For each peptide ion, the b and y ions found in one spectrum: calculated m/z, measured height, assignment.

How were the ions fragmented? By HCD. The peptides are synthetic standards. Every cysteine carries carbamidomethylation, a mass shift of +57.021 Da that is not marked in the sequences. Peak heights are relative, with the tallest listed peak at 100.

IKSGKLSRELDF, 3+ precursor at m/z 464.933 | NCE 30
166.0863	96	y1
242.1863	16	b2
281.1132	17	y2
314.2130	2	b6++
329.2183	3	b3
386.2398	14	b4
500.3009	15	b9++
504.2797	12	y8++
514.3348	4	b5
532.7904	11	y9++
556.8430	4	b10++
576.3064	99	y10++
614.3564	43	b11++
640.3539	100	y11++
679.3409	5	y5
766.3730	31	y6
879.4570	24	y7
1007.5520	2	y8
1064.5735	5	y9
1151.6055	7	y10

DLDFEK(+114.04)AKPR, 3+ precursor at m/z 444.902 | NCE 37
175.1190	28	y1
229.1183	19	b2
272.1717	98	y2
344.1452	5	b3
357.2245	23	y5++
400.2667	40	y3
421.7458	12	y6++
471.3038	100	y4
495.2800	24	y7++
552.7935	19	y8++
713.4417	42	y5
842.4843	31	y6
989.5527	1	y7

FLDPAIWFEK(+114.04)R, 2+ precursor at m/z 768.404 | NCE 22
175.1190	4	y1
261.1598	13	b2
376.1867	32	b3
417.2568	8	y2
544.2766	15	b5
546.2994	7	y3
580.8142	100	y8++
638.3276	54	y9++
657.3607	45	b6
693.3679	21	y4
694.8697	4	y10++
843.4399	13	b7
879.4471	64	y5
992.5312	20	y6
1160.6211	41	y8
1275.6481	17	y9

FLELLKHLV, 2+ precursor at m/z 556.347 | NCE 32
118.0863	18	y1
231.1703	15	y2
261.1598	98	b2
368.2292	82	y3
390.2024	50	b3
426.2711	15	y7++
441.2658	15	b7++
482.8131	32	y8++
496.3242	42	y4
497.8078	20	b8++
609.4083	38	y5
722.4923	43	y6
851.5349	100	y7
881.5244	12	b7
964.6190	17	y8

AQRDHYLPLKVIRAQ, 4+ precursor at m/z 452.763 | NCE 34
147.0764	4	y1
200.1030	1	b2
218.1135	4	y2
293.6872	3	y5++
304.6486	22	b5++
356.2041	2	b3
357.7347	7	y6++
374.2146	23	y3
386.1803	59	b6++
414.2767	2	y7++
441.2507	3	b11+++
442.7223	73	b7++
462.8031	17	y8++
471.2310	10	b4
487.2987	100	y4
491.2487	19	b8++
519.3452	3	y9++
547.7907	4	b9++
579.6688	2	y14+++
586.3671	88	y5
608.2899	35	b5
611.8382	1	b10++
714.4621	25	y6
771.3533	13	b6
827.5461	6	y7
884.4373	28	b7
924.5989	7	y8
1094.5741	3	b9

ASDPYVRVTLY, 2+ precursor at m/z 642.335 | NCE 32
159.0764	15	b2
182.0812	64	y1
274.1034	12	b3
295.1652	25	y2
371.1561	3	b4
396.2129	1	y3
495.2562	3	b9++
505.7871	58	y8++
534.2195	3	b5
551.7982	4	b10++
563.3006	2	y9++
633.2878	2	b6
651.3824	30	y5
750.4509	38	y6
789.3890	6	b7
888.4574	4	b8
913.5142	39	y7
989.5051	14	b9
1010.5670	100	y8
1102.5891	16	b10
1125.5939	10	y9
1212.6259	2	y10

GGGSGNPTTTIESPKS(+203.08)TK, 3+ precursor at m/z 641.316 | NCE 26
115.0502	3	b2
147.1128	3	y1
172.0717	7	b3
259.1037	13	b4
316.1252	12	b5
430.1681	16	b6
698.3643	3	y11++
746.8907	100	y12++
803.9122	19	y13++
832.4229	23	y14++
850.4517	6	y6
875.9389	6	y15++
904.4496	3	y16++
1072.4906	2	b12

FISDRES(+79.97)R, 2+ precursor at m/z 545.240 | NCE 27
175.1190	33	y1
261.1598	34	b2
314.1342	9	y4++
342.1173	18	y2
415.1636	20	y6++
463.2187	11	b4
471.7057	16	y7++
627.2610	11	y4
742.2880	13	y5
748.3624	29	b6
829.3200	100	y6

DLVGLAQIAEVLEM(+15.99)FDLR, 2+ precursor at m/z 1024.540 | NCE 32
175.1190	20	y1
229.1183	63	b2
288.2030	100	y2
328.1867	25	b3
385.2082	76	b4
403.2299	14	y3
498.2922	35	b5
550.2984	15	y4
569.3293	34	b6
697.3879	26	b7
810.4720	18	b8
826.3763	29	y6
881.5091	5	b9
939.4604	38	y7
1010.5517	4	b10
1038.5288	29	y8
1109.6201	2	b11
1167.5714	37	y9
1238.6085	99	y10
1351.6926	44	y11
1479.7512	32	y12
1550.7883	35	y13
1663.8723	3	y14
1720.8938	10	y15

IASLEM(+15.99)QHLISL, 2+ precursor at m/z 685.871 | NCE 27
132.1019	11	y1
185.1284	89	b2
219.1339	100	y2
272.1605	36	b3
332.2180	8	y3
385.2445	6	b4
445.3021	1	y4
463.7237	23	b8++
493.7524	2	y8++
514.2871	5	b5
520.2657	68	b9++
550.2944	4	y9++
576.8077	25	b10++
582.3610	11	y5
593.8105	12	y10++
620.3237	22	b11++
629.3290	8	y11++
661.3225	2	b6
710.4196	7	y6
789.3811	2	b7
857.4550	19	y7
926.4400	18	b8
986.4976	36	y8
1039.5240	40	b9
1099.5817	16	y9
1152.6082	35	b10
1186.6136	61	y10
1239.6401	3	b11
1257.6508	21	y11

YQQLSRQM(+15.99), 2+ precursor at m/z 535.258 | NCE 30
166.0532	3	y1
292.1292	54	b2
420.1878	13	b3
453.7267	6	y7++
537.2449	40	y4
650.3290	42	y5
778.3876	100	y6
904.4636	5	b7
906.4462	5	y7

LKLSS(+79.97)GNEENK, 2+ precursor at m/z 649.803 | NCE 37
147.1128	36	y1
242.1863	100	b2
261.1557	65	y2
355.2704	67	b3
390.1983	24	y3
442.3024	8	b4
519.2409	17	y4
593.2610	12	y10++
633.2839	4	y5
690.3053	56	y6
944.3357	7	y8
1057.4198	18	y9